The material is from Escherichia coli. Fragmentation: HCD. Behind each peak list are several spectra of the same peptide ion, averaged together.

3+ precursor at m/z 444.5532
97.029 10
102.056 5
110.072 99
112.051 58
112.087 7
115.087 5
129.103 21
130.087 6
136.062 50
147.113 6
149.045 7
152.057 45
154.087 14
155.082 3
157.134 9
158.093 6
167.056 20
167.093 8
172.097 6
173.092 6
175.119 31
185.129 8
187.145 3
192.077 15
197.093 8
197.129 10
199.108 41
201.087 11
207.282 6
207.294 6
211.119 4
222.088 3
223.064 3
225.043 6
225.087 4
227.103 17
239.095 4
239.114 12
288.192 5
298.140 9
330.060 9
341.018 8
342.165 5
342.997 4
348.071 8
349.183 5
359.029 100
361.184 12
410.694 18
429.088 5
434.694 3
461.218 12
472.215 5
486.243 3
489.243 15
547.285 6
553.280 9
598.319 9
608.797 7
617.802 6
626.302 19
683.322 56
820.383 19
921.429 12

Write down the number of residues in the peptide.
Residues: 12.

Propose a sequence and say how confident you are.
PEALTHGHQGER (prob. 0.99)

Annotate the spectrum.
- immonium E, 102.056
- immonium H, 110.072
- immonium R-NH3, 112.087
- internal AL-CO, 157.134
- y1-NH3, 158.093
- internal EA-CO, 173.092
- y1, 175.119
- internal AL, 185.129
- a2, 199.108
- internal EA, 201.087
- internal TH-CO, 211.119
- b2, 227.103
- internal TH, 239.114
- b3, 298.140
- y6++, 342.165
- y3, 361.184
- y7++, 410.694
- y8++, 461.218
- y4-NH3, 472.215
- b9++, 486.243
- y4, 489.243
- y10++, 553.280
- y11-H2O++, 608.797
- y11++, 617.802
- y5, 626.302
- y6, 683.322
- y7, 820.383
- y8, 921.429

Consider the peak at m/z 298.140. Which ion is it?
The peak at m/z 298.140 is b3: the first 3 residues (PEA), charge 1+.

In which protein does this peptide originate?
Transcriptional repressor PifC (pifC, P10030), residues 292 to 303.

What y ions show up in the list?
y1, y3, y4, y5, y6, y7, y8, y10 and y11.

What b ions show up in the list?
b2, b3 and b9.